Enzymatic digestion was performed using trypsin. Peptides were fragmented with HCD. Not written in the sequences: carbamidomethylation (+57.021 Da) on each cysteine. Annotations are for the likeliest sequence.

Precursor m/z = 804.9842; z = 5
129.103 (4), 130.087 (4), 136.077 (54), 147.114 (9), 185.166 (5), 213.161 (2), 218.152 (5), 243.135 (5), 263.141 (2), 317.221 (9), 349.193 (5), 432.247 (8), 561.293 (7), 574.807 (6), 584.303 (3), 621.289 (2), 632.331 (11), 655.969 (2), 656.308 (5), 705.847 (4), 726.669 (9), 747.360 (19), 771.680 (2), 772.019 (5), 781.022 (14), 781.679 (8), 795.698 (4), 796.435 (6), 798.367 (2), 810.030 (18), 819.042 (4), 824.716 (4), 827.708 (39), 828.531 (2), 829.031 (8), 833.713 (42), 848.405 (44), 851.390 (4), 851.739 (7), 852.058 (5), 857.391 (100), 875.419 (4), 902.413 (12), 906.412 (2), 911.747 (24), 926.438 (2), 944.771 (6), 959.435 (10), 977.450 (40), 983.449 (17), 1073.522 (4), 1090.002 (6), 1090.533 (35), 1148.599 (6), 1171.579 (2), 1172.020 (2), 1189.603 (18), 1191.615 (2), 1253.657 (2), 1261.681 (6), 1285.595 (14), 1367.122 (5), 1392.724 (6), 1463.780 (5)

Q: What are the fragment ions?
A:
* 857.391 = b25+++
* 136.077 = imm Y
* 848.405 = y8
* 833.713 = b24+++
* 977.450 = y9
* 1090.533 = y10
* 911.747 = b26+++
* 747.360 = y7
* 810.030 = b23+++
* 1189.603 = y11
* 983.449 = b19++
* 1285.595 = b25++
* 781.022 = b22+++
* 632.331 = y6
* 959.435 = y9-H2O
* 726.669 = b21+++
* 317.221 = y3
* 147.114 = y1
* 432.247 = y4
* 561.293 = y5
* 944.771 = b27+++
* 185.166 = VI-CO internal
* 243.135 = IE internal
* 1367.122 = b26++
* 656.308 = b19+++ iso1
* 705.847 = b14++
* 130.087 = y1-NH3
* 875.419 = b17++
* 129.103 = y1-H2O
* 584.303 = b11++
* 213.161 = VI internal
* 263.141 = YV internal
* 655.969 = b19+++
* 798.367 = b16-NH3++

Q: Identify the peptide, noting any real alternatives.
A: DVRFPTSLGGHGADAMHTDPDYSAAYVVIETDAEDGIK
Confidence in the match: very strong

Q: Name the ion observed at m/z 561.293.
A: m/z: 561.293 | Ion: y5 | Description: the last 5 residues (EDGIK), charge 1+

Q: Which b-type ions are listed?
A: b11, b14, b17, b19, b21, b22, b23, b24, b25, b26 and b27.